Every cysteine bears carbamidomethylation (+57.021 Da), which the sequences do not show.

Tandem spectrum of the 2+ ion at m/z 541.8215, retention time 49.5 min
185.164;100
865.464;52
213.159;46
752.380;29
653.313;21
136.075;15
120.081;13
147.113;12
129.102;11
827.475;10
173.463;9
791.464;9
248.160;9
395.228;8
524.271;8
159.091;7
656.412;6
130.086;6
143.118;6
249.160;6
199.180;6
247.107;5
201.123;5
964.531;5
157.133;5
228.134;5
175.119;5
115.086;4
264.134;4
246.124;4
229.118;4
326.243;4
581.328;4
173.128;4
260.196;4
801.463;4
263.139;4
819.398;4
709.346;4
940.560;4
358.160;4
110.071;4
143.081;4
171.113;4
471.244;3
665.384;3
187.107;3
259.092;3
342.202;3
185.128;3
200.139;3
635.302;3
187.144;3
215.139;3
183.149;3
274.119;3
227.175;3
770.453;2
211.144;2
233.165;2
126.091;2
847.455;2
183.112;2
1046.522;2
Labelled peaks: 147.113 y(1) +K | 260.196 y(2) +I | 656.412 y(5) +PWI | 770.453 y(6) +N | 827.475 y(7) +G | 940.560 y(8) +L | 143.081 b(2) +AA | 129.102 y(1)-H2O | 130.086 y(1)-NH3 | 115.086 a(2) | 159.091 imm. W
Plausible peptides:
#1 AALGNPWIIK, probability 0.90
Mods: none
Formula: C52H83N13O12
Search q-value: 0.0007
Neutral mass: 1081.628 Da

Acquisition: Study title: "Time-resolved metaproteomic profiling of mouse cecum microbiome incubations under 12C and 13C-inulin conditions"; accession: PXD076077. Mouse cecal microbial communities were incubated anaerobically in diluted medium with inulin, either unlabeled or uniformly 13C-labeled, to trace substrate assimilation into proteins by proteomic stable isotope probing. Samples were taken over a 24-hour time course (0–24 h) with biological replicates and analysed by label-free metaproteomics. Digestion: trypsin. Acquired on Orbitrap Fusion with HCD.